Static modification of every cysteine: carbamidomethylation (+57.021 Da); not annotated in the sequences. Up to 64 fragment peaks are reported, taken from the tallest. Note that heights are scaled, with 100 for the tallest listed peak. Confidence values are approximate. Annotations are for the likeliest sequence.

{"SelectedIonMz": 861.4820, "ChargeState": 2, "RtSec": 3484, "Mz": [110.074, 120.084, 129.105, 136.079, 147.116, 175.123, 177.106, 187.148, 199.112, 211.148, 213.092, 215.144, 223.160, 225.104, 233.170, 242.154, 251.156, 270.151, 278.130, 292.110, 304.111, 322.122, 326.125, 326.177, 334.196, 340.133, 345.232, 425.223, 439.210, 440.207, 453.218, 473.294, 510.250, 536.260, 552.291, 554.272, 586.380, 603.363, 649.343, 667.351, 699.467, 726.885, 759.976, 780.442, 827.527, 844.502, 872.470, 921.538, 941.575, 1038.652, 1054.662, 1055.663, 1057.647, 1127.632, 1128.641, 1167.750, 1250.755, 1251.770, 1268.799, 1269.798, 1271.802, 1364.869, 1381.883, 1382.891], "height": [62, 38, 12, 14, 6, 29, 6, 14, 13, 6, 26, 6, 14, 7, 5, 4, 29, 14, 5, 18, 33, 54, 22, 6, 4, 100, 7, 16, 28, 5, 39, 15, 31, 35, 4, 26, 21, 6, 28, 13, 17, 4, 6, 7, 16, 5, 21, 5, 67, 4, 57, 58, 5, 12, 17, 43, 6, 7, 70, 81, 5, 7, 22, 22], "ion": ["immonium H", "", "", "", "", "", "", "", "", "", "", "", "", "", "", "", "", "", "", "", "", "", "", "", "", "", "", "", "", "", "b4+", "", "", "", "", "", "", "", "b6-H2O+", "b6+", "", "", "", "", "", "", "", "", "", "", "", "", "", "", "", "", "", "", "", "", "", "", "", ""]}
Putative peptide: DSHLTLLNQLLQ(deam)GLR
Conf.: 0.15
Runners-up: DSHLTLLN(deam)QLLQGLR (prob. 0.15); DSHLTLLNQLLQGLR with an M+1 precursor (prob. 0.15); DSHLTLLNQ(deam)LLQGLR (prob. 0.15)
Measured neutral mass: 1720.949 Da

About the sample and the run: The biological source of the sample is Homo sapiens. Peptides were generated by digestion with trypsin. Which fragmentation method? HCD.